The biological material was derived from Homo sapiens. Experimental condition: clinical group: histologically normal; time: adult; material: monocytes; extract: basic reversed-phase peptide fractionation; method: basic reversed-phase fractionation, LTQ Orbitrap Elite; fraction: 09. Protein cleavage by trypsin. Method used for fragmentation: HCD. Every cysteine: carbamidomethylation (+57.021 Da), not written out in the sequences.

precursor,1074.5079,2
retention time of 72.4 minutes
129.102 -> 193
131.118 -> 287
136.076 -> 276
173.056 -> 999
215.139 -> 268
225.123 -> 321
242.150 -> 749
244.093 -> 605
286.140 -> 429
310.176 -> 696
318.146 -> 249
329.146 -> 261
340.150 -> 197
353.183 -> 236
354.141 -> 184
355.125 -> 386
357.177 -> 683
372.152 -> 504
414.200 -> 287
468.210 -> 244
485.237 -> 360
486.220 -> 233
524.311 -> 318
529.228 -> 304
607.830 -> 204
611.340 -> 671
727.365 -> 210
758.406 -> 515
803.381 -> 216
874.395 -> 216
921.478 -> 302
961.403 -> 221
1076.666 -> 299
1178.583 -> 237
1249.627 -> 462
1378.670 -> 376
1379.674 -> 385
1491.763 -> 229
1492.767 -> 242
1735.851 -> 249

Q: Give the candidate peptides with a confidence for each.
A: [Carbamyl]-ELQDQLEAEQYFSTLYK
How sure: 99%

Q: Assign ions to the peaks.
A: 129.10 y1-H2O, 136.08 Imm-Y, 173.06 b1, 215.14 internal-TL, 242.15 internal-LQ, 244.09 internal-QD, 286.14 b2, 310.18 y2, 329.15 internal-AEQ, 357.18 internal-LQD, 372.15 internal-QDQ, 414.20 b3, 485.24 internal-LQDQ, 486.22 internal-DQLE, 524.31 y4, 529.23 b4, 611.34 y5, 758.41 y6, 921.48 y7, 1178.58 y9, 1249.63 y10, 1378.67 y11, 1379.67 y11 M+1, 1491.76 y12, 1492.77 y12 M+1

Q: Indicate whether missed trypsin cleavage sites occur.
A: No missed cleavages.

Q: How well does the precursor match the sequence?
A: Expected m/z 1074.5102; deviation -2.2 ppm.

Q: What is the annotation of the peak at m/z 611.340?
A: The ion y5 accounts for m/z 611.340: the last 5 residues (STLYK), charge 1+.